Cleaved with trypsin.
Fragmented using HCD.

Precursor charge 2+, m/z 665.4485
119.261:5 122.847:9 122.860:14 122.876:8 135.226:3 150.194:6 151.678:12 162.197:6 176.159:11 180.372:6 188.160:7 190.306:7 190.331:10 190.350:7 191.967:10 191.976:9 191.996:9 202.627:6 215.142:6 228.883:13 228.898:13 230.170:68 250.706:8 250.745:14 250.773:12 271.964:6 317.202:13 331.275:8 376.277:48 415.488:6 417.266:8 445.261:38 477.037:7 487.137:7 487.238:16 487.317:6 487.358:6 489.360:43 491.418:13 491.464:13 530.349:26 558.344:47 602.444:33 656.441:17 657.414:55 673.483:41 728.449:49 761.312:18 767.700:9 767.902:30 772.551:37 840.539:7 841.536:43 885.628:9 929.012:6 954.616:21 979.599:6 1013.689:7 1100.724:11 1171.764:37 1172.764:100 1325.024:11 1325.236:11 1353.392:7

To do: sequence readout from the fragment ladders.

Charge 2+ and m/z 665.4485 put the neutral mass of the precursor at 1328.882 Da.

y-ion series, C-terminus onward, starting at 19.018 (water plus a proton):
y1 376.277: +357.259 = K(+229.16)
y2 489.360: +113.083 = L/I
y3 602.444: +113.084 = L/I
y4 673.483: +71.039 = A
y5 772.551: +99.068 = V
y6 885.628: +113.077 = L/I
y7 1013.689: +128.061 = Q
The whole peptide (MH+) lies 316.20 above the last y ion, matching S with the terminal +229.16

In the b series, reading runs from the N-terminus and begins at a proton (1.007):
b1 317.202: +316.195 = S with the terminal +229.16
b2 445.261: +128.059 = Q
b3 558.344: +113.083 = L/I
b4 657.414: +99.070 = V
b5 728.449: +71.035 = A
b6 841.536: +113.087 = L/I
b7 954.616: +113.080 = L/I
Step from the last b ion to MH+ less water: 357.26 = K(+229.16)

The matching sequence is [+229.1629]-SQLVAIIK[+229.1629], which has a calculated mass of 1328.880 Da. The steps do not tell L from I, so the letters chosen there are not shown by the ladders.

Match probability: 0.99
Ions assigned: 230.17 -> intact tag, 657.41 -> b4, 728.45 -> b5, 376.28 -> y1, 558.34 -> b3, 841.54 -> b6, 489.36 -> y2, 673.48 -> y4, 445.26 -> b2, 772.55 -> y5, 602.44 -> y3, 530.35 -> a3, 954.62 -> b7, 656.44 -> precursor-H2O²⁺, 317.20 -> b1, 885.63 -> y6, 417.27 -> a2, 1013.69 -> y7